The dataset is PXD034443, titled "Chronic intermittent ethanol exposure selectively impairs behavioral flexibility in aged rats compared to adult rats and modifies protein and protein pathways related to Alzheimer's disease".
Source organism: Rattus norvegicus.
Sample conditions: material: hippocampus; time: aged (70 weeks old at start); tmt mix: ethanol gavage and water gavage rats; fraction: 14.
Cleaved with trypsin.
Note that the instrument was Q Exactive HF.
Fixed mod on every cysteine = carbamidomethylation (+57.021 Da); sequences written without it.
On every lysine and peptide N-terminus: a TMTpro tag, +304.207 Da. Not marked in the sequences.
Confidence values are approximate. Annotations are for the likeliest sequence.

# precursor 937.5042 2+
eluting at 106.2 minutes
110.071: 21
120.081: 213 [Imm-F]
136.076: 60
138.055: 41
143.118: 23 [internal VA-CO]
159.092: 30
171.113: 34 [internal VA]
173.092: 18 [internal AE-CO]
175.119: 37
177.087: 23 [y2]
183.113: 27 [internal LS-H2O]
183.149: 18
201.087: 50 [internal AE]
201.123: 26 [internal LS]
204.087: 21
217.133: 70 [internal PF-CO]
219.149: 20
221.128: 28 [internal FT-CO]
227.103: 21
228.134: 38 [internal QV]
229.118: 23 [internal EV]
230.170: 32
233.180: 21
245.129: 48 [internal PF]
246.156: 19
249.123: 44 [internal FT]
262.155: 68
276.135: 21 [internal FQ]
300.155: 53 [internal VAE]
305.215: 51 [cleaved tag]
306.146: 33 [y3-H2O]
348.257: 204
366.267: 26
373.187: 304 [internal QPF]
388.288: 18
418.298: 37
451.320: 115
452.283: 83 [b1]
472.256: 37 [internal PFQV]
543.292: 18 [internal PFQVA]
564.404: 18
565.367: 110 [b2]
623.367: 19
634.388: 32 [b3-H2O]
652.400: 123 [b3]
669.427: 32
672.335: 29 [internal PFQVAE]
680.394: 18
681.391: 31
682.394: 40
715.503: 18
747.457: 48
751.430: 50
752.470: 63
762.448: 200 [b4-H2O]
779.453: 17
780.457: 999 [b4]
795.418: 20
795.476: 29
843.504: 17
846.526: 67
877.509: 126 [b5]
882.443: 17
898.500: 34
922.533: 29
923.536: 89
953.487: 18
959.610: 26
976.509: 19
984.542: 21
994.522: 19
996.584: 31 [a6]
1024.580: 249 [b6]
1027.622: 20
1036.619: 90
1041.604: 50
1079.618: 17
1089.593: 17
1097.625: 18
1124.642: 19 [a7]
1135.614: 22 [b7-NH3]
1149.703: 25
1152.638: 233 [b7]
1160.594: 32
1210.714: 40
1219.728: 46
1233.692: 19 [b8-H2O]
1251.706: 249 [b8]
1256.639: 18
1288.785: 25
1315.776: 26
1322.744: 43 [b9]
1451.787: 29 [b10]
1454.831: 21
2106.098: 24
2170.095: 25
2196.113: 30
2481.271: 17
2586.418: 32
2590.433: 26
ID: FLSQPFQVAEVFTG
Match confidence: near certain, 99%
Other possibilities: none close
Modified residues: only the fixed ones
Elemental formula: C83[13C]7H133N17[15N]2O24
Theoretical neutral mass: 1872.9946 Da
Bond coverage: 11 of 13
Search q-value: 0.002
Neutral mass: 1872.994 Da